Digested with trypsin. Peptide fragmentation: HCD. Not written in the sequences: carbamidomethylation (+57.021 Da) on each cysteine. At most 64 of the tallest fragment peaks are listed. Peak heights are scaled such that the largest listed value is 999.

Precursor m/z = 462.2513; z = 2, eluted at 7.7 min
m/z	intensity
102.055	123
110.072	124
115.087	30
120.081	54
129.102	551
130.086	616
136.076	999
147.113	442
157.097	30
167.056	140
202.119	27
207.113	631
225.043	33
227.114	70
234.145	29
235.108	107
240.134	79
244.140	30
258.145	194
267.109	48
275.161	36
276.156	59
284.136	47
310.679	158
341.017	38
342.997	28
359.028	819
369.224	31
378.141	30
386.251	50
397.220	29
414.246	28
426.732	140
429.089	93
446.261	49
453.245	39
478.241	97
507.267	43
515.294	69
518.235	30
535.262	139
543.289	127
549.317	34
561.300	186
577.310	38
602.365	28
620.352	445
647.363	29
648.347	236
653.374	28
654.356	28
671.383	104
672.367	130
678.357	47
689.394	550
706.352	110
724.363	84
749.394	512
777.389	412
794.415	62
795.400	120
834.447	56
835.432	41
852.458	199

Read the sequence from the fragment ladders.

The precursor ion at m/z 462.2513 carries charge 2+, so its neutral mass is 922.488 Da.

Stepping through the y ions from the C-terminus, beginning from water plus a proton (19.018):
y1 147.113: +128.095 = K
y2 276.156: +129.043 = E
y4 446.261: +170.105 = maybe A + V, or G + L/I; order not shown
y5 602.365: +156.104 = R
y6 689.394: +87.029 = S
y7 852.458: +163.064 = Y
The gap from the last y ion to the whole peptide (MH+) is 71.04, which corresponds to A

For the b series, read from the N-terminus and start from a proton (1.007):
b2 235.108: +234.101 = maybe A + Y, or F + S, or H + P; order not shown
b4 478.241: +243.133 = maybe D + K, or R + S; order not shown
b5 535.262: +57.021 = G
b6 648.347: +113.085 = L/I
b7 777.389: +129.042 = E
Subtract the last b ion from the whole peptide (MH+, less water): 128.10 = K

The match is the peptide AYSRGLEK. Its calculated mass is 922.487 Da. The masses do not tell L from I, so that choice is not read from the ladders.

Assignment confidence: near certain, 99%
Peaks accounted for: Imm-E = 102.055 | y1-18 = 129.102 | y1-17 = 130.086 | Imm-Y = 136.076 | y1 = 147.113 | a2 = 207.113 | b2 = 235.108 | internal SR = 244.140 | y2-18 = 258.145 | y2 = 276.156 | internal SRGL = 414.246 | y7^2 = 426.732 | y4 = 446.261 | precursor-18^2 = 453.245 | b4 = 478.241 | a5 = 507.267 | b5-17 = 518.235 | b5 = 535.262 | y5 = 602.365 | a6 = 620.352 | b6 = 648.347 | y6-18 = 671.383 | y6-17 = 672.367 | y6 = 689.394 | a7 = 749.394 | b7 = 777.389 | y7-18 = 834.447 | y7-17 = 835.432 | y7 = 852.458